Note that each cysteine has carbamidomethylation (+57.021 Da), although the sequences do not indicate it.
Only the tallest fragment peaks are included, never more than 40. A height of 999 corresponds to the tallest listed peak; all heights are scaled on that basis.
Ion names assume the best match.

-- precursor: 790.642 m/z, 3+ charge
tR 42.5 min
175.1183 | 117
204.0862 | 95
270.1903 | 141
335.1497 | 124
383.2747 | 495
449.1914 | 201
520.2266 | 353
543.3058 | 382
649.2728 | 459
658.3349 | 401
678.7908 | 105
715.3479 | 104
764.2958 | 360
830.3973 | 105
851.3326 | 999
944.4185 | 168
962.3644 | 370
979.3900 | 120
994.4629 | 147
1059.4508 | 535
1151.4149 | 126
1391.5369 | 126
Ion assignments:
175.12 y1
270.19 b2
335.15 y2
383.27 b3
449.19 y3
520.23 y4
543.31 b4
649.27 y5
658.33 b5
715.35 b6
764.30 y6
830.40 b7
851.33 y7
944.42 b8
962.36 y8-NH3
979.39 y8
1059.45 b9
1391.54 b12
Likeliest peptide: RLLCN(deam)GDNDCGDQSDEANCR [0.95]
Modifications: deamidation on N5
Theoretical neutral mass: 2368.9067 Da
Intensity explained: 92%
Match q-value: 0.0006
Measured neutral mass: 2368.904 Da
Order not shown by the fragments: R1-L2, C10-D12

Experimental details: Peptides were produced with trypsin as the protease. Instrument | Q Exactive Plus.